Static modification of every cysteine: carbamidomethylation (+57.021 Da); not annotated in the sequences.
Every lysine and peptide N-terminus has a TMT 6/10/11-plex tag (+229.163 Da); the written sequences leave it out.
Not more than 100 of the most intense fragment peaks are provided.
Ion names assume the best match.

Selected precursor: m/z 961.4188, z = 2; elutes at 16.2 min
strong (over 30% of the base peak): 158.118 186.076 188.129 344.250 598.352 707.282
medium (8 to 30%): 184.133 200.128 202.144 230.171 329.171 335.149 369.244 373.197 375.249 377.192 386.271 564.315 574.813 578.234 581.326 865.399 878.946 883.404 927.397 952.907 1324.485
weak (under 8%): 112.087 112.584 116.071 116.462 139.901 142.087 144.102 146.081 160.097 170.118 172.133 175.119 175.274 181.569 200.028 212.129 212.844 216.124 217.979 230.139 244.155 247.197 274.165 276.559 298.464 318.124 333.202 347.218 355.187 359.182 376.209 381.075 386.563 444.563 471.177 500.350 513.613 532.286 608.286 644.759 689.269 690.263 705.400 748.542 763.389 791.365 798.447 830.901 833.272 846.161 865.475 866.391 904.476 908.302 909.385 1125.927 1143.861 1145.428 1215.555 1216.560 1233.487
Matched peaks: 112.087 imm R-NH3 | 175.119 y1 | 230.171 whole tag | 318.124 y2-NH3 | 335.149 y2 | 386.271 b1 | 578.234 y4 | 581.326 b3-NH3 | 598.352 b3 | 608.286 b9++ | 689.269 y5-H2O | 707.282 y5 | 952.907 precursor-NH3++ | 1215.555 b9 | 1216.560 b9 13C | 1324.485 y11
Top hit: RPDGEGCVDENECR
Est. probability: 0.90
Mods: only the fixed ones | Molecular formula: C71[13C]4H121N24[15N]O30S2 | Calculated mass: 1920.8257 Da | Intensity explained: 27% | Bonds covered: 6 of 13 | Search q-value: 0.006 | Protein: Fibrillin-2 (Fbn2, Q61555) | Protein positions: 2323-2336 | Species: Mus musculus | Precursor neutral mass: 1920.823 Da

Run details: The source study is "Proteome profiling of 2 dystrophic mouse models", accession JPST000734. Species of origin: Mus musculus. Sample details: strain: C57BL/6 background; material: tibialis anterior muscle; health: mixed: healthy and Duchenne muscular dystrophy models; multiplexed genotypes: wild type, mdx, mdx52 (3 mice each); fraction: IEF fraction 25. Protease used: trypsin. Fragmentation by HCD; spectra measured on Q Exactive.